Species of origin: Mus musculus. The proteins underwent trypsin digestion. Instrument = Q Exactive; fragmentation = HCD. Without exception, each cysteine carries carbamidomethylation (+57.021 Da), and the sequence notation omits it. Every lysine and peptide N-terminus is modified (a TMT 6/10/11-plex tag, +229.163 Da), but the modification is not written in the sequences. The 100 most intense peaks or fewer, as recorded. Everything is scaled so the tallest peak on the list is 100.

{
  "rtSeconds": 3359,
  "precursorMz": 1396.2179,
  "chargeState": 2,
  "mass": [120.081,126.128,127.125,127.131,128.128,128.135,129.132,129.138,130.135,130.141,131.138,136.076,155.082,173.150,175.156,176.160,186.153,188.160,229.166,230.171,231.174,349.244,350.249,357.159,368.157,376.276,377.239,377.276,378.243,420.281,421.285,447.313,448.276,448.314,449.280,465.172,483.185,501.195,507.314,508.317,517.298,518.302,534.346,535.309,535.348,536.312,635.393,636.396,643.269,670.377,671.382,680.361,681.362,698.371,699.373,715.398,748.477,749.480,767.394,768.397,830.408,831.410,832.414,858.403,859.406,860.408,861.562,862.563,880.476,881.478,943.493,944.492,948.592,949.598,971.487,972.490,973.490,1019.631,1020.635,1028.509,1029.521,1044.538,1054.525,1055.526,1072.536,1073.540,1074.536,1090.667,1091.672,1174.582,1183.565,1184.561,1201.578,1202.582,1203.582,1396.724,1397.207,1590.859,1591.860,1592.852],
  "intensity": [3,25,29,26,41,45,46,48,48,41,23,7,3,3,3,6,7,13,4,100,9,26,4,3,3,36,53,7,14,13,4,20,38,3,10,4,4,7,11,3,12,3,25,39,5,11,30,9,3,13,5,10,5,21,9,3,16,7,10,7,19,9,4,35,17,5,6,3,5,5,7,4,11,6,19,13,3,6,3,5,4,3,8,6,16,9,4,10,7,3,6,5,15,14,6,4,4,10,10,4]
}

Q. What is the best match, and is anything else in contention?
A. FASYCLTEPGSGSDAASLLTSAK
Assignment confidence: high

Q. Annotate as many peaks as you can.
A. immonium F (120.081), tag reporter (126.128), tag reporter (127.125), tag reporter (127.131), tag reporter (128.128), tag reporter (128.135), tag reporter (129.132), tag reporter (129.138), tag reporter (130.135), tag reporter (130.141), tag reporter (131.138), immonium Y (136.076), internal-PG (155.082), whole tag (230.171), whole tag isotope (231.174), a1 (349.244), a1 isotope (350.249), y1 (376.276), b1 (377.239), y1 isotope (377.276), b1 isotope (378.243), a2 (420.281), a2 isotope (421.285), y2 (447.313), b2 (448.276), y2 isotope (448.314), b2 isotope (449.280), internal-PGSGSD (501.195), a3 (507.314), a3 isotope (508.317), b3-H2O (517.298), b3-H2O isotope (518.302), y3 (534.346), b3 (535.309), y3 isotope (535.348), b3 isotope (536.312), y4 (635.393), y4 isotope (636.396), a4 (670.377), a4 isotope (671.382), b4-H2O (680.361), b4-H2O isotope (681.362), b4 (698.371), b4 isotope (699.373), y5 (748.477), y5 isotope (749.480), a5 (830.408), a5 isotope (831.410), a5 2nd isotope (832.414), b5 (858.403), b5 isotope (859.406), b5 2nd isotope (860.408), y6 (861.562), y6 isotope (862.563), a6 (943.493), a6 isotope (944.492), y7 (948.592), y7 isotope (949.598), b6 (971.487), b6 isotope (972.490), b6 2nd isotope (973.490), y8 (1019.631), y8 isotope (1020.635), a7 (1044.538), b7-H2O (1054.525), b7-H2O isotope (1055.526), b7 (1072.536), b7 isotope (1073.540), b7 2nd isotope (1074.536), y9 (1090.667), y9 isotope (1091.672), b8-H2O (1183.565), b8-H2O isotope (1184.561), b8 (1201.578), b8 isotope (1202.582), b8 2nd isotope (1203.582), y15 (1590.859), y15 isotope (1591.860), y15 2nd isotope (1592.852)

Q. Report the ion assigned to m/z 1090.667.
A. Peak at m/z 1090.667, assigned y9: the last 9 residues (AASLLTSAK), charge 1+.

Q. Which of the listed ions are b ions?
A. b1, b2, b3, b4, b5, b6, b7 and b8.

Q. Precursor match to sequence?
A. The computed m/z is 1396.2149; the error is therefore +2.2 ppm.